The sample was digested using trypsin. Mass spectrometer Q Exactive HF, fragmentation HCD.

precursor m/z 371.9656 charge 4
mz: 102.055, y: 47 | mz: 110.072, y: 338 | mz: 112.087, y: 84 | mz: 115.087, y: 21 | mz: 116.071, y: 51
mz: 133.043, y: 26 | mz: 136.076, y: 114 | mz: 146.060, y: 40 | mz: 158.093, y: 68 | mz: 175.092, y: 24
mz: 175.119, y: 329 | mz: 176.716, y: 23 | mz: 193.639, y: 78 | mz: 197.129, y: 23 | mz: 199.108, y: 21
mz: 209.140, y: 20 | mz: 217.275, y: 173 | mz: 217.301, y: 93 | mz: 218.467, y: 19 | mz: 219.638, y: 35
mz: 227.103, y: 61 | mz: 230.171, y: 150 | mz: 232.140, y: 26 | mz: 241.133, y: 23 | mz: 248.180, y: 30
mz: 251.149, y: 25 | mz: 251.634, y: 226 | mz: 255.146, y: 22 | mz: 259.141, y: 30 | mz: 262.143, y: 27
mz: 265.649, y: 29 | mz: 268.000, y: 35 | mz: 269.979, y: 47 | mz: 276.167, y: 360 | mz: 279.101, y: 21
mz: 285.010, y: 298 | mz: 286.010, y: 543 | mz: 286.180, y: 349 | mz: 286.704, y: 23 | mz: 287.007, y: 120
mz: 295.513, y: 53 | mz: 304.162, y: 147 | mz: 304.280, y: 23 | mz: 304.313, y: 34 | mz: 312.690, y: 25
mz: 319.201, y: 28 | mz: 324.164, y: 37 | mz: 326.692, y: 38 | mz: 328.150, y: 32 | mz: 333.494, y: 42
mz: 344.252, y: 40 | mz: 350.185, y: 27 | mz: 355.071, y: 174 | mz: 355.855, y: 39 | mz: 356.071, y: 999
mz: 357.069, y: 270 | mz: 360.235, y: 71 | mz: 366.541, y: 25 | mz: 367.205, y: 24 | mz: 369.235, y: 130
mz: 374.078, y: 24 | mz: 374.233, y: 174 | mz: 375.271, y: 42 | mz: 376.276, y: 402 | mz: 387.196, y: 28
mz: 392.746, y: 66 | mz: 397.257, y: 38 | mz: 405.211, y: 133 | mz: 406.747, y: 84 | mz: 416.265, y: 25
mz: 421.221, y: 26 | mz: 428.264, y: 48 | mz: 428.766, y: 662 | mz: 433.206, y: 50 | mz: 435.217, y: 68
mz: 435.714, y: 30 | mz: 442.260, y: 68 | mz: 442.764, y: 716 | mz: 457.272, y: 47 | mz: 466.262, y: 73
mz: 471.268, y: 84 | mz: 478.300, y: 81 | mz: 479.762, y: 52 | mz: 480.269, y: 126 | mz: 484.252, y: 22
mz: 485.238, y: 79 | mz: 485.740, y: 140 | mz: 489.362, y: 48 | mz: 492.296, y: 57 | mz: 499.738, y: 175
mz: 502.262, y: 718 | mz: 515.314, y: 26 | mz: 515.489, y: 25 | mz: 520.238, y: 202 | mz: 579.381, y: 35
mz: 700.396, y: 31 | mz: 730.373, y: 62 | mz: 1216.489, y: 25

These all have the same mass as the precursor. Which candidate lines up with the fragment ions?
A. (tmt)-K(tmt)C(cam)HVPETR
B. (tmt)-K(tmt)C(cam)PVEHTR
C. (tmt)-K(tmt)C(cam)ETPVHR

Option A. Matched b and y ions per candidate: 9 for A, 3 for B and 2 for C.

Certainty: 99%
Labelled peaks: 102.055: Imm-E | 110.072: Imm-H | 112.087: Imm-R-NH3 | 133.043: Imm-C(cam) | 158.093: y_1-NH3 | 175.119: y_1 | 230.171: tag ion | 251.634: y_4 2+ | 259.141: y_2-NH3 | 276.167: y_2 | 295.513: b_3 3+ | 328.150: PET internal | 374.233: b_2 2+ | 387.196: y_3-H2O | 405.211: y_3 | 442.764: b_3 2+ | 484.252: y_4-H2O | 485.238: y_4-NH3 | 492.296: b_4 2+ | 502.262: y_4